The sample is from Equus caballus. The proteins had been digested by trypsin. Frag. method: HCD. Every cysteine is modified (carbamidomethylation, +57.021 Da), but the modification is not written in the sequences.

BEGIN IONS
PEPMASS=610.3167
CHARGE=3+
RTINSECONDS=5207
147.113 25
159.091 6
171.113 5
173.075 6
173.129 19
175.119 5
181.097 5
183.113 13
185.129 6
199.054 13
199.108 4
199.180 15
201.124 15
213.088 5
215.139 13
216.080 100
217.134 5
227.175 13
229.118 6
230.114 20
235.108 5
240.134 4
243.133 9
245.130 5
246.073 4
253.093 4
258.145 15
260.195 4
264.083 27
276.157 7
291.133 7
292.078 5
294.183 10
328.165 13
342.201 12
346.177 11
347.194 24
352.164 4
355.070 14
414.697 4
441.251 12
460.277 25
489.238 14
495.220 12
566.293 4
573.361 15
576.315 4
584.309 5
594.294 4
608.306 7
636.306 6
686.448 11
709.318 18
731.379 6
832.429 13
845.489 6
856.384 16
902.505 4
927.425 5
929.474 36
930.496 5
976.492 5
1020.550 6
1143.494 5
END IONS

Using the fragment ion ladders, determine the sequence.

The precursor at m/z 610.3167 with charge 3+ has a neutral mass of 1827.928 Da.

The y ions, taken from the C-terminus, build up from water plus a proton (19.018):
y1 147.113: +128.095 = K
y2 276.157: +129.044 = E
y3 347.194: +71.037 = A
y4 460.277: +113.083 = L/I
y5 573.361: +113.084 = L/I
y6 686.448: +113.087 = L/I
y8 902.505: +216.057 = a gap that fits D + T, or E + S (order open)
Delta (MH+ - last y): 926.43 = residues left unassigned

b series from the N-terminal end, starting value H+ (1.007):
b2 243.133: +242.126 = a gap that fits E + L/I, or K + N (order open)
b4 495.220: +252.087 = a gap that fits D + H (order open)
b5 594.294: +99.074 = V
b6 709.318: +115.024 = D
b7 856.384: +147.066 = F
b8 927.425: +71.041 = A
b10 1143.494: +216.069 = a gap that fits D + T, or E + S (order open)

Partial sequence: <242.126><252.087>VDFA<216.069>LLLAEK. L stands for leucine or isoleucine, which have the same mass.

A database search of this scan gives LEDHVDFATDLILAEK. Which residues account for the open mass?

- LE: calculated 242.127, observed 242.126
- DH: calculated 252.086, observed 252.087
- TD: calculated 216.075, observed 216.069
Total: 1827.925 Da calculated, 1827.928 Da from the precursor.

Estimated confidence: very strong, 99%
Peak assignments:
y4 460.277
y1 147.113
y3 347.194
b6 709.318
b7 856.384
y5 573.361
y2-H2O 258.145
a2 215.139
int. DLI 342.201
b4 495.220
y6 686.448
b2 243.133
y2 276.157
b8 927.425
b10 1143.494
b5 594.294
y8 902.505
int. DHV 352.164
a5 566.293